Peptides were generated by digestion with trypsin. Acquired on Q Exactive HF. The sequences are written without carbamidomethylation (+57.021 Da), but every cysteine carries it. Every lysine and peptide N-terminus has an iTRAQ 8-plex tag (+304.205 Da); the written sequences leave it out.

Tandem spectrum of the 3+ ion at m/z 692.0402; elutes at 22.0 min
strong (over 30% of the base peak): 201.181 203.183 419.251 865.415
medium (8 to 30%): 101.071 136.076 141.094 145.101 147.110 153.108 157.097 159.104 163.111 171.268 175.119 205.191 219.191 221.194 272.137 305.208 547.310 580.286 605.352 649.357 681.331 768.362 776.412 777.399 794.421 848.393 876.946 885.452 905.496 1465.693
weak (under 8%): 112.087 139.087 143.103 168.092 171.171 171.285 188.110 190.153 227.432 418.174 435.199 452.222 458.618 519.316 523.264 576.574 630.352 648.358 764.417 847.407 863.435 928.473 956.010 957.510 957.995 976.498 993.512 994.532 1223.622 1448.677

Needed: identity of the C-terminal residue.
R = arginine.

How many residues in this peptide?
The peptide has 13 residues.

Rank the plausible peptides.
NQTEKPSTGAYNR
Est. probability: 0.99

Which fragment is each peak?
y(8) 865.415
b(1) 419.251
y(1) 175.119
y(5) 580.286
b(4) 777.399
b(2) 547.310
imm Y 136.076
y(7) 768.362
y(8)-NH3 848.393
y(6) 681.331
b(5)++ 605.352
y(9)++ 649.357
y(2)-NH3 272.137
imm Q 101.071
y(4) 523.264
y(3) 452.222
b(3)-H2O 630.352
y(8)-H2O 847.407
y(3)-NH3 435.199
b(3) 648.358
imm R-NH3 112.087
a(2) 519.316
y(11)++ 764.417